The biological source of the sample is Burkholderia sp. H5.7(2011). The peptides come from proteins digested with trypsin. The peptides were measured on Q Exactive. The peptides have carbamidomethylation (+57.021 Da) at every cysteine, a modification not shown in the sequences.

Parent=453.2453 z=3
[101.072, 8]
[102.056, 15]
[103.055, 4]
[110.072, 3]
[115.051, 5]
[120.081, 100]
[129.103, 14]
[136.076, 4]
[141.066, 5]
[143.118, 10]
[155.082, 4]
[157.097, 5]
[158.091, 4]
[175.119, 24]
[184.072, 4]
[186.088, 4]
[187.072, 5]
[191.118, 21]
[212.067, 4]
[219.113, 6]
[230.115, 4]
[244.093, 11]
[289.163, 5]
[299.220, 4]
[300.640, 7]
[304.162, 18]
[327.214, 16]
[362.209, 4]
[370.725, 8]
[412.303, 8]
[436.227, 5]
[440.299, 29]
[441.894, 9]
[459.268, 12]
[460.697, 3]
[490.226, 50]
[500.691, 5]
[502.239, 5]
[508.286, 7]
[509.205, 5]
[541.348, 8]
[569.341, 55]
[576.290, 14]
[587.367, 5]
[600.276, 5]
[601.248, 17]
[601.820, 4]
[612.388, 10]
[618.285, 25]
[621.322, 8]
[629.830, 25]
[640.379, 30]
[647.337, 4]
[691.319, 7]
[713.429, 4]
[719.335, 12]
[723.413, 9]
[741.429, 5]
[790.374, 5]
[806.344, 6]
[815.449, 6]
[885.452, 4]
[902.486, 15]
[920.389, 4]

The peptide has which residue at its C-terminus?
That is arginine (R).

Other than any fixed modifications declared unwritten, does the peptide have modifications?
None to report.

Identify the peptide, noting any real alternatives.
VGGELSNNKGINR
Conf.: confident, 99%

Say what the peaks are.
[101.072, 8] [?]
[102.056, 15] [imm. E]
[103.055, 4] [?]
[110.072, 3] [?]
[115.051, 5] [?]
[120.081, 100] [?]
[129.103, 14] [a2]
[136.076, 4] [?]
[141.066, 5] [?]
[143.118, 10] [?]
[155.082, 4] [?]
[157.097, 5] [b2]
[158.091, 4] [y1-NH3]
[175.119, 24] [y1]
[184.072, 4] [?]
[186.088, 4] [?]
[187.072, 5] [?]
[191.118, 21] [?]
[212.067, 4] [?]
[219.113, 6] [?]
[230.115, 4] [?]
[244.093, 11] [?]
[289.163, 5] [y2]
[299.220, 4] [?]
[300.640, 7] [?]
[304.162, 18] [?]
[327.214, 16] [?]
[362.209, 4] [?]
[370.725, 8] [?]
[412.303, 8] [?]
[436.227, 5] [?]
[440.299, 29] [?]
[441.894, 9] [?]
[459.268, 12] [y4]
[460.697, 3] [?]
[490.226, 50] [?]
[500.691, 5] [?]
[502.239, 5] [?]
[508.286, 7] [y9++]
[509.205, 5] [?]
[541.348, 8] [?]
[569.341, 55] [?]
[576.290, 14] [?]
[587.367, 5] [y5]
[600.276, 5] [?]
[601.248, 17] [?]
[601.820, 4] [?]
[612.388, 10] [?]
[618.285, 25] [?]
[621.322, 8] [y12-NH3++]
[629.830, 25] [y12++]
[640.379, 30] [?]
[647.337, 4] [?]
[691.319, 7] [?]
[713.429, 4] [?]
[719.335, 12] [?]
[723.413, 9] [?]
[741.429, 5] [?]
[790.374, 5] [?]
[806.344, 6] [?]
[815.449, 6] [y7]
[885.452, 4] [y8-NH3]
[902.486, 15] [y8]
[920.389, 4] [?]
Likely co-fragmented peptide: RAVIEATQGEER, charge 3, m/z 453.57; its peaks: y2 304.162, b3 327.214, b4 440.299, y4 490.226, b5 569.341, y5 618.285, b6 640.379, y6 719.335, b7 741.429, y7 790.374